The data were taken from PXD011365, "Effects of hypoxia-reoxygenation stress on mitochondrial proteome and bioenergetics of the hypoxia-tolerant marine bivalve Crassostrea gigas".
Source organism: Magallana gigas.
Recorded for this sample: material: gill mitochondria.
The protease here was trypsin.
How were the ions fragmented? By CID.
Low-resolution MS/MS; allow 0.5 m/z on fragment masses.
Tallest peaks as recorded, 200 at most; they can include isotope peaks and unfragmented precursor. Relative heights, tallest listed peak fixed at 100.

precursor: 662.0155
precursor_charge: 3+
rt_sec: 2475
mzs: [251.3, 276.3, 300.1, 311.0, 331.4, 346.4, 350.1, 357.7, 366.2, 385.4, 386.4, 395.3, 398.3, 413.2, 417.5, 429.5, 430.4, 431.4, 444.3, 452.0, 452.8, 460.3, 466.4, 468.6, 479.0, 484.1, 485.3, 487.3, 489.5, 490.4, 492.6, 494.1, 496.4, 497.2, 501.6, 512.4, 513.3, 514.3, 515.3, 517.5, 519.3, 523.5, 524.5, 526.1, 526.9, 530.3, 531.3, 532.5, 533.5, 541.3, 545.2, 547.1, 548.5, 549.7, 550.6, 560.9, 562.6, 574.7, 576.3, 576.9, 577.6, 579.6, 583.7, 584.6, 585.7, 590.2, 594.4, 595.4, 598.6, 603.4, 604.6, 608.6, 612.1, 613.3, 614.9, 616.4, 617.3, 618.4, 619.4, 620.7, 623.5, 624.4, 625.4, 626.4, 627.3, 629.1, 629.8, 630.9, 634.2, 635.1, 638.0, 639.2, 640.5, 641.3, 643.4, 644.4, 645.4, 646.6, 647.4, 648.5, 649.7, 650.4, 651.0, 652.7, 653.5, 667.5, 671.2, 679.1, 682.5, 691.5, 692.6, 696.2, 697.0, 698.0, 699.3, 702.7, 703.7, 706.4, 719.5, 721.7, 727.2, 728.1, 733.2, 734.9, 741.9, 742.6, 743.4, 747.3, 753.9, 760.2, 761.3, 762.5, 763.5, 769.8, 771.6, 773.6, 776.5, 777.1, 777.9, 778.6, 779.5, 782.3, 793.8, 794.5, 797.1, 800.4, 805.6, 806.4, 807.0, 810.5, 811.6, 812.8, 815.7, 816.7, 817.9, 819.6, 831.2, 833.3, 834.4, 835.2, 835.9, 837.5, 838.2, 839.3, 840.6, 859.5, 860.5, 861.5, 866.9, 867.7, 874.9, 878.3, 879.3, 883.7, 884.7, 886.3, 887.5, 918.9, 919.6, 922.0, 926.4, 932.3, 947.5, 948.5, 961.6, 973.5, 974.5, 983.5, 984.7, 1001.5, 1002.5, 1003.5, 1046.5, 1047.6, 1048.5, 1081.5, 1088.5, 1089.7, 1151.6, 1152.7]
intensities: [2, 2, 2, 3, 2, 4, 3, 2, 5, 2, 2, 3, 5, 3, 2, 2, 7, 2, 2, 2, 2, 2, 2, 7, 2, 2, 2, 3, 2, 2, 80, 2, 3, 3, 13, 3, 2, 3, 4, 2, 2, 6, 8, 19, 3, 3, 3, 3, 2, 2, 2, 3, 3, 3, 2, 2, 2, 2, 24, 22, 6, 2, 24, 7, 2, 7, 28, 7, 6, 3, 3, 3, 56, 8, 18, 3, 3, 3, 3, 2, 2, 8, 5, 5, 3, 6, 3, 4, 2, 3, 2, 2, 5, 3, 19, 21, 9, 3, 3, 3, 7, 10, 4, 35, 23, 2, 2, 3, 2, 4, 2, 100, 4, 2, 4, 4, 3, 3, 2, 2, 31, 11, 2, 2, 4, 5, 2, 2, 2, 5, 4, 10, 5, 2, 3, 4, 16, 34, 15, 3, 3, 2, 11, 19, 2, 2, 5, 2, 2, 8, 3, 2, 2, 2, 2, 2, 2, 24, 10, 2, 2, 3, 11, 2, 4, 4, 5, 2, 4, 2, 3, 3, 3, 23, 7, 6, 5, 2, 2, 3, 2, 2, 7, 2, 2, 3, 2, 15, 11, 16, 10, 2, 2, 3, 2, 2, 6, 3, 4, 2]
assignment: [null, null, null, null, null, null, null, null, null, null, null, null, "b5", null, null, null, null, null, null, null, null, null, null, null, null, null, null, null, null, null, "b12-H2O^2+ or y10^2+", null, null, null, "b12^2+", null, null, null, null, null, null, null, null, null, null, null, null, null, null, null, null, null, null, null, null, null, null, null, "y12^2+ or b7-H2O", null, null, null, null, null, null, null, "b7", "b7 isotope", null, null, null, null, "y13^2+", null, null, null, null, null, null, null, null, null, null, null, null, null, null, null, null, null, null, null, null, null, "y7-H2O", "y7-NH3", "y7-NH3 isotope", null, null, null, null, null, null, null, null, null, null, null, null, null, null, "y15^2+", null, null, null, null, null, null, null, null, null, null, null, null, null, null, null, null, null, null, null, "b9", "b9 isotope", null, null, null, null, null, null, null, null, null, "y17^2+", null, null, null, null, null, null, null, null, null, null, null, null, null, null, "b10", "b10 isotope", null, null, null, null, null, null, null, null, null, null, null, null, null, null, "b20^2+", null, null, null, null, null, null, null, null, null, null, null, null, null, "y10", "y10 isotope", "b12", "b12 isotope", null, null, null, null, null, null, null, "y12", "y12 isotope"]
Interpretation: AAPASPVPAAPAPPQPAGMSAK - highly likely, 90%
Modified residues: none; Chemical formula: C88H142N24O26S; Calculated mass: 1983.0248 Da; Error: -0.1 ppm; Explained intensity: 39%; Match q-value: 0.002; Measured neutral mass: 1983.025 Da